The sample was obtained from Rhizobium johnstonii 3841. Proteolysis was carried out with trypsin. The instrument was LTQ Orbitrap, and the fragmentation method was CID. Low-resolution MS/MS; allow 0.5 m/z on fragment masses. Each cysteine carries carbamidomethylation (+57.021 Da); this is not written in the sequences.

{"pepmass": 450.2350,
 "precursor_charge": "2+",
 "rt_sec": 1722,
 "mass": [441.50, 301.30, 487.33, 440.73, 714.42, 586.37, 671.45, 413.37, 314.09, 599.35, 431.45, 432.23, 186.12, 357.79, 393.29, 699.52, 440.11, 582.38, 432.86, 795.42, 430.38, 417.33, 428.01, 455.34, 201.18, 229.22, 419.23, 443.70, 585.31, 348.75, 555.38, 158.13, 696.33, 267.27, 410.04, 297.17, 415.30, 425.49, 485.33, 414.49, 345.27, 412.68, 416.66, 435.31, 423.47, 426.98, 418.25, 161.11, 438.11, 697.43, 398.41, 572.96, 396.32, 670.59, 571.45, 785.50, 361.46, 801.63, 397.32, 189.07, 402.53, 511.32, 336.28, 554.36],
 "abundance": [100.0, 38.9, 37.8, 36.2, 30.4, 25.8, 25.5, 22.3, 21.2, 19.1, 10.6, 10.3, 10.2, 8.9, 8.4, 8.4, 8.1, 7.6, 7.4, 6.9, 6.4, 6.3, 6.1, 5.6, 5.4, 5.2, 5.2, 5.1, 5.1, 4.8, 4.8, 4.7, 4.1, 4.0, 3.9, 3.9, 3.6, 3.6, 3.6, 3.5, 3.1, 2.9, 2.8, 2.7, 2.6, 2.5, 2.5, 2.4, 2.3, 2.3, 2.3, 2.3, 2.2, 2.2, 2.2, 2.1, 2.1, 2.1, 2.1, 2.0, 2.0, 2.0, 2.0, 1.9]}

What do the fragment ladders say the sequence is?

Given a precursor m/z of 450.2350 and a charge of 2+, the neutral mass equals 898.455 Da.

y-ion ladder, read starting at the C-terminus, from H2O plus a proton (19.018):
y(n) 301.30: +282.28 = an unresolved gap
y(n) 487.33: +186.03 = W
y(n) 586.37: +99.04 = V
y(n) 714.42: +128.05 = K/Q
y(n) 785.50: +71.08 = A
Subtracting the last y ion from MH+: 113.96 = N

b ions read from the N-terminal end; the starting point is a proton (1.007):
b2 186.12: +185.11 = perhaps A + N, or G + K/Q (order unknown)
b3 314.09: +127.97 = K/Q
b4 413.37: +99.28 = V
b5 599.35: +185.98 = W
From the final b ion to the whole peptide (MH+ minus water): 282.10 = an unresolved gap

Combined: NA(K/Q)VW{282.28}. These steps give only the mass of each gap.

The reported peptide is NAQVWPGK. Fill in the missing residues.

282.28 Da is PGK, whose residues add up to 282.169.
Its calculated mass is 898.466 Da, and the precursor gives 898.455.

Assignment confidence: very likely, 90%
Ions assigned: a2 at 158.13, b2 at 186.12, b3-17 at 297.17, y3 at 301.30, b3 at 314.09, y6^2 at 357.79, y7^2 at 393.29, b4-17 at 396.32, b4 at 413.37, b4 isotope at 414.49, p-18^2 at 441.50, y4 at 487.33, b5-17 at 582.38, y5 at 586.37, b5 at 599.35, y6 at 714.42, y7 at 785.50